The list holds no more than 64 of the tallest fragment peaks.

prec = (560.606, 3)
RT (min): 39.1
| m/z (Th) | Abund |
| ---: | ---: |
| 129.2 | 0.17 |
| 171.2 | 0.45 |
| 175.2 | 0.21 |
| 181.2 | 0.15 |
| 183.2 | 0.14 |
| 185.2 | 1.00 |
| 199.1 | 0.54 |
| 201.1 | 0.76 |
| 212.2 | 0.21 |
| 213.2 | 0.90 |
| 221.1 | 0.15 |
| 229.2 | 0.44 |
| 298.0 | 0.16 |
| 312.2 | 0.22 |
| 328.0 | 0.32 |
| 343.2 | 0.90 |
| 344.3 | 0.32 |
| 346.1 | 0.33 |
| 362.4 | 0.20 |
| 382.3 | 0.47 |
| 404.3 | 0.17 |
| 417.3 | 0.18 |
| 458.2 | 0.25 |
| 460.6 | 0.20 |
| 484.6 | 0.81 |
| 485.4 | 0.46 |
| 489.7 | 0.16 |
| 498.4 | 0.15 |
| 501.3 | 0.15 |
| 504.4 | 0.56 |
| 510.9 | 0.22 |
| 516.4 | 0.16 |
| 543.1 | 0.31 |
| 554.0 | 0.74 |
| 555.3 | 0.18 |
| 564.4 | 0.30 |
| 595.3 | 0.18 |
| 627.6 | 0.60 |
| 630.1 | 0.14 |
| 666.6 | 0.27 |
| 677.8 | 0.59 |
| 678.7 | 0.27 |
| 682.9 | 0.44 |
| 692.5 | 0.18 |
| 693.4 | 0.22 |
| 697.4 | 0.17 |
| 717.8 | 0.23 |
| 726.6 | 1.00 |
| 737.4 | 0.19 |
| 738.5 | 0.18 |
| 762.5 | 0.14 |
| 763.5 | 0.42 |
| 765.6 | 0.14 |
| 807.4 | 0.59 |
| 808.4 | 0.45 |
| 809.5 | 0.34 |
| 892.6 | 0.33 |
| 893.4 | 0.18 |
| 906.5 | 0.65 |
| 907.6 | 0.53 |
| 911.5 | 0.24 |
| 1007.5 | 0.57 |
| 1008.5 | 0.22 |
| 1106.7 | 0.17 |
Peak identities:
- y13^2, 726.6
- y3, 343.2
- y13^3, 484.6
- a2, 201.1
- y10^2, 554.0
- y11^2, 627.6
- y12^2, 677.8
- y9, 1007.5
- y9^2, 504.4
- y7^2, 382.3
- b2, 229.2
- y7, 763.5
- y8, 892.6
- y4, 458.2
- y9 iso1, 1008.5
- y1, 175.2
- y5, 595.3
- y10, 1106.7
Assignment: VEPTFVDEPAHDPAR
Posterior probability: 99%
Elemental formula: C74H110N20O25; Calculated monoisotopic mass: 1678.7951 Da; Explained intensity: 41%; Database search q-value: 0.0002

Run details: The specimen is from Methylorubrum extorquens PA1. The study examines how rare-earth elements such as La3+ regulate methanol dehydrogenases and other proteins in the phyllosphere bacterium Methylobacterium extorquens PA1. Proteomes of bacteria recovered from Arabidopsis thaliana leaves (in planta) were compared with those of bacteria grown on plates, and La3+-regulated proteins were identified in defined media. Digestion enzyme: trypsin. The peptide ions were fragmented by HCD; the mass spectrometer was Orbitrap Fusion. MS2 resolution: low (0.5 m/z tolerance).